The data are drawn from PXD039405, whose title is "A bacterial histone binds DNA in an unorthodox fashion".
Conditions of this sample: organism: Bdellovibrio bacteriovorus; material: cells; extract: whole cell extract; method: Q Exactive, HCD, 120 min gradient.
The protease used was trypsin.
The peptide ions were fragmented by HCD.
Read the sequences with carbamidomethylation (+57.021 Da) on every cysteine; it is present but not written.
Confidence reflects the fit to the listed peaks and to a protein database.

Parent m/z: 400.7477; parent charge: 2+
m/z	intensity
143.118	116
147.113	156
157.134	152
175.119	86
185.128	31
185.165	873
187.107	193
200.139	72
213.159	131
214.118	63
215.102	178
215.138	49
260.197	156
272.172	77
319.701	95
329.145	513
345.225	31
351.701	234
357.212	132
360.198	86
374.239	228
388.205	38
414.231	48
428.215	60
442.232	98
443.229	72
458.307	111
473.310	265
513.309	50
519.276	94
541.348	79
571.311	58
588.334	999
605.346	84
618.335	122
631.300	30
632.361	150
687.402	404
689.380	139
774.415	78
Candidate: LVDVNLK, 99%
Mods: none
Theoretical neutral mass: 799.4804 Da
Precursor error: +0.6 ppm
Matched intensity: 68%
Organism: Bdellovibrio bacteriovorus
Fragment matches:
143.118	116	?
147.113	156	y1
157.134	152	?
175.119	86	?
185.128	31	?
185.165	873	a2
187.107	193	int VD-CO
200.139	72	?
213.159	131	b2
214.118	63	int VN
215.102	178	int VD
215.138	49	?
260.197	156	y2
272.172	77	?
319.701	95	?
329.145	513	int DVN
345.225	31	?
351.701	234	?
357.212	132	y3-NH3
360.198	86	?
374.239	228	y3
388.205	38	?
414.231	48	?
428.215	60	int VDVN
442.232	98	int DVNL
443.229	72	?
458.307	111	?
473.310	265	y4
513.309	50	?
519.276	94	?
541.348	79	?
571.311	58	y5-NH3
588.334	999	y5
605.346	84	?
618.335	122	?
631.300	30	?
632.361	150	?
687.402	404	y6
689.380	139	?
774.415	78	?